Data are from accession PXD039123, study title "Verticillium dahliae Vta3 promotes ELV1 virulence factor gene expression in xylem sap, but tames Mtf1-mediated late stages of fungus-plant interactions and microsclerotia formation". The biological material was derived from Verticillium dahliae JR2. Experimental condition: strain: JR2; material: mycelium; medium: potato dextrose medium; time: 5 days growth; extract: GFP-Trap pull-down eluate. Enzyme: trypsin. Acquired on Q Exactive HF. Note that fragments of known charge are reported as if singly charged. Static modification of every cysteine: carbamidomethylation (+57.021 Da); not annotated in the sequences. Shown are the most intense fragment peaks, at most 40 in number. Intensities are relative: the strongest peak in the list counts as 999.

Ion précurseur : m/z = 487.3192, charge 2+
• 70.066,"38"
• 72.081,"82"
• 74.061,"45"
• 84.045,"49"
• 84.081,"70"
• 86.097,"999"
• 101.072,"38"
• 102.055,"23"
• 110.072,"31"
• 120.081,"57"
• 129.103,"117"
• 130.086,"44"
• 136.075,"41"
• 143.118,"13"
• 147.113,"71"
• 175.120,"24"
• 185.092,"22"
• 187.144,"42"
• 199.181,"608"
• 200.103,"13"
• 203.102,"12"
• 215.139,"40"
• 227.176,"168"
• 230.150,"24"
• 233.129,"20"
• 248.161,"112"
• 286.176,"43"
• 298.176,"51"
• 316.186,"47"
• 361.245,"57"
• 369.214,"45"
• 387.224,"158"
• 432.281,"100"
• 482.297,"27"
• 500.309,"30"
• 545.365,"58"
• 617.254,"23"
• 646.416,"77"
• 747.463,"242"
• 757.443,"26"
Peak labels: y(1) 147.11; y(2) 248.16; y(3) 361.25; y(4) 432.28; y(5) 545.37; y(6) 646.42; y(7) 747.46; b(2) 227.18; y(1)-H2O 129.10; y(1)-NH3 130.09; y(2)-H2O 230.15; a(2) 199.18; int. TT-H2O 185.09; int. LT-CO 187.14; int. TT 203.10; int. LT 215.14; int. TIA 286.18; int. LTT-H2O 298.18; int. LTT 316.19; int. TTIA 387.22; T immonium 74.06; K-NH3 immonium 84.08; L/I immonium 86.10
Candidate sequences:
1. LLTTIAITK (confidence 99%)
Modifications: none
Elemental formula: C45H84N10O13
Share of listed intensity explained: 85%
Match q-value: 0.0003